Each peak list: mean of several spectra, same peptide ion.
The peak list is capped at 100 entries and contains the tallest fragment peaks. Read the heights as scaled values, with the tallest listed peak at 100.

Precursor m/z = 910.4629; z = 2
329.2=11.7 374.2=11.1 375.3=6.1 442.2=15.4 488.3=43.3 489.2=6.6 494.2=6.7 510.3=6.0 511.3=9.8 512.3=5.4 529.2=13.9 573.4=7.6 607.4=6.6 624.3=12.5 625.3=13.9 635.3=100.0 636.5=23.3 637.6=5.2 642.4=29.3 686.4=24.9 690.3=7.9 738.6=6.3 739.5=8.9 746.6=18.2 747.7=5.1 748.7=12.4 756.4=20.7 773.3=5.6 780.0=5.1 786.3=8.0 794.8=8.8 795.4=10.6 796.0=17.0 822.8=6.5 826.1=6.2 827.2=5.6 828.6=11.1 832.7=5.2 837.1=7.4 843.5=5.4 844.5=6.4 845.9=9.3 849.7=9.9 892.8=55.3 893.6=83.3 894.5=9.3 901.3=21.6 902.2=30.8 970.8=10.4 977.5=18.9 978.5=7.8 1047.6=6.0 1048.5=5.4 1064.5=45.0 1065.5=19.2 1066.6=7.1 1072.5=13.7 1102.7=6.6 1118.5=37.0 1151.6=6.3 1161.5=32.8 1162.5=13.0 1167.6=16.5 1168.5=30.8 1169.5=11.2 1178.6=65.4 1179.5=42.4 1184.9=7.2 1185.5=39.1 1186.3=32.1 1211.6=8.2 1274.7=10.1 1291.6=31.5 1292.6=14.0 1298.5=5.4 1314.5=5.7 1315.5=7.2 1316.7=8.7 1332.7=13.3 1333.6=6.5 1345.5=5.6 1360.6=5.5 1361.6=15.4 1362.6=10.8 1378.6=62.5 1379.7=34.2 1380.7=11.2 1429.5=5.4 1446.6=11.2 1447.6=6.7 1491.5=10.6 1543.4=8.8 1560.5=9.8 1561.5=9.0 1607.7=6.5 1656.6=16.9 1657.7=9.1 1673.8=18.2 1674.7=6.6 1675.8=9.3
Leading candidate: NVDISLNSNDIFNNIK, probability 0.99
Chemical formula: C78H126N22O28
Bonds covered: 11 of 15
Stretches of unproven order: N1-D3, N9-D10, N14-I15
Fragment annotation:
374.2  y3 +NIK
488.3  y4 +N
635.3  y5 +F
977.5  y8 +NDI
1064.5  y9 +S
1178.6  y10 +N
1291.6  y11 +L
1378.6  y12 +S
746.6  y13++ +I
329.2  b3 +NVD
442.2  b4 +I
529.2  b5 +S
642.4  b6 +L
756.4  b7 +N
1072.5  b10 +SND
1185.5  b11 +I
1332.7  b12 +F
1446.6  b13 +N
1673.8  b15 +NI
1047.6  y9-NH3
1161.5  y10-NH3
1360.6  y12-H2O
1361.6  y12-NH3
844.5  y15-H2O++
511.3  b5-H2O
624.3  b6-H2O
625.3  b6-NH3
739.5  b7-NH3
1167.6  b11-H2O
1168.5  b11-NH3
1429.5  b13-NH3
901.3  parent-H2O++
636.5  y5 isotope
978.5  y8 isotope
1065.5  y9 isotope
1162.5  y10-NH3 isotope
1169.5  b11-NH3 isotope
1179.5  y10 isotope
1292.6  y11 isotope
1333.6  b12 isotope
1362.6  y12-NH3 isotope
1379.7  y12 isotope
1447.6  b13 isotope
1674.7  b15 isotope

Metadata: The sample comes from Plasmodium falciparum. Fragmentation = CID. Fragments were measured at unit resolution, so match them within 0.5 m/z.